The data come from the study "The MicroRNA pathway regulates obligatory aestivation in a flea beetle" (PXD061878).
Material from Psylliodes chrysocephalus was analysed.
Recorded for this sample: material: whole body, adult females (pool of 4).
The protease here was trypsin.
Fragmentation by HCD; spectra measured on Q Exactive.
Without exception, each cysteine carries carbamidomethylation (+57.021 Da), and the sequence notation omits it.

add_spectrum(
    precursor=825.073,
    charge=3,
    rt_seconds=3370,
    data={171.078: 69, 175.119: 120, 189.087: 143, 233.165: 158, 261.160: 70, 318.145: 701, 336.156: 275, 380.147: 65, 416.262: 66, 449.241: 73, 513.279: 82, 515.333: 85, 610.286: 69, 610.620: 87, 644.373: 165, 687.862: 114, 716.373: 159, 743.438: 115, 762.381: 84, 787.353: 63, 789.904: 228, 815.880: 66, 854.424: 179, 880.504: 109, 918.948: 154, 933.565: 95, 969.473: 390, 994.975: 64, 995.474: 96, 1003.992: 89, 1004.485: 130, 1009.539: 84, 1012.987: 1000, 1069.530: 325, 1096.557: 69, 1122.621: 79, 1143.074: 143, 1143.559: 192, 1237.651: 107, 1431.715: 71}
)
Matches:
1) STFLSTEEFGHDLEHVEVLQR | 99%
Formula: C109H165N29O37
Bond coverage: 18 of 20
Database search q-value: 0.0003
Protein: Spectrin alpha chain (PSYICH_LOCUS6512, A0A9P0G8J2)
Residues: 173-193
Species: Psylliodes chrysocephalus
Precursor neutral mass: 2472.197 Da
Order taken from the database: S1-T2, L19-Q20
Fragment annotation: b2-H2O+ at 171.078; y1+ at 175.119; b2+ at 189.087; internal FL-CO at 233.165; internal FL at 261.160; b3-H2O+ at 318.145; b3+ at 336.156; y3+ at 416.262; b4+ at 449.241; y4+ at 515.333; y5+ at 644.373; y11++ at 687.862; y12++ at 716.373; y6+ at 743.438; y19+++ at 762.381; y13++ at 789.904; y14++ at 854.424; y7+ at 880.504; y15++ at 918.948; y16++ at 969.473; y17-H2O++ at 1003.992; y17-NH3++ at 1004.485; y8+ at 1009.539; y17++ at 1012.987; y18++ at 1069.530; y9+ at 1122.621; y19++ at 1143.074; y10+ at 1237.651; y12+ at 1431.715